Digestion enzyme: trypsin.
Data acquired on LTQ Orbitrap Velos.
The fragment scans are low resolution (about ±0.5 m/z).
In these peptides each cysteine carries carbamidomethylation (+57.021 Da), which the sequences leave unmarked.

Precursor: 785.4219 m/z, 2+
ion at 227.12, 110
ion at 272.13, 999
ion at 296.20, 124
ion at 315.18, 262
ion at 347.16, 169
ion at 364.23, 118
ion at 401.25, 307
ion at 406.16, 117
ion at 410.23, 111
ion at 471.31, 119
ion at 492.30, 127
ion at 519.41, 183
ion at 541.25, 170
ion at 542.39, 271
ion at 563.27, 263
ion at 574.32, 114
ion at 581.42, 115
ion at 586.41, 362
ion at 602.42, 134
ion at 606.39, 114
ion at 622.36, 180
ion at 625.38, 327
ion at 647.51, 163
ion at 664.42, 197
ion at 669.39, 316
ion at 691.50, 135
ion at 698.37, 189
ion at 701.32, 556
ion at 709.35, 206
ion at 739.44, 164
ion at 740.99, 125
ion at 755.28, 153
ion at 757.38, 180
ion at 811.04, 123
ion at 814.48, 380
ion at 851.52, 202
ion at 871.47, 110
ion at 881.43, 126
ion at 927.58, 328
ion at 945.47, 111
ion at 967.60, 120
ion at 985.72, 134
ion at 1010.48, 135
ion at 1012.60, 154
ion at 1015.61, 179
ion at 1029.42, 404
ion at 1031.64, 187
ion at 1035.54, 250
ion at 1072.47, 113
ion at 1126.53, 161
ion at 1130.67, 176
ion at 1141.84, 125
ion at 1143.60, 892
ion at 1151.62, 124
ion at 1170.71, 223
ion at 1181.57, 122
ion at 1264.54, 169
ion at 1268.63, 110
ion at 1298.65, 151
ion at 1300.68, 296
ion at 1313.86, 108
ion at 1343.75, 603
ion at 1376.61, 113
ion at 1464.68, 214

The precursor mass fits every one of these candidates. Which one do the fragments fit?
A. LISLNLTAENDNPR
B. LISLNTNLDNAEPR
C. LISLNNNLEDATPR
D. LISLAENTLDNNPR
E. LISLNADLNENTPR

The answer is B.

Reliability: 0.99
Peak labels: b2 (227.12) | y2 (272.13) | b3-H2O (296.20) | y3 (401.25) | b5 (541.25) | y5 (586.41) | b6-NH3 (625.38) | y6 (701.32) | b7-NH3 (739.44) | y7 (814.48) | b8-H2O (851.52) | b9-NH3 (967.60) | y9 (1029.42) | y10-NH3 (1126.53) | y10 (1143.60) | b11-H2O (1151.62) | b12 (1298.65) | y12 (1343.75)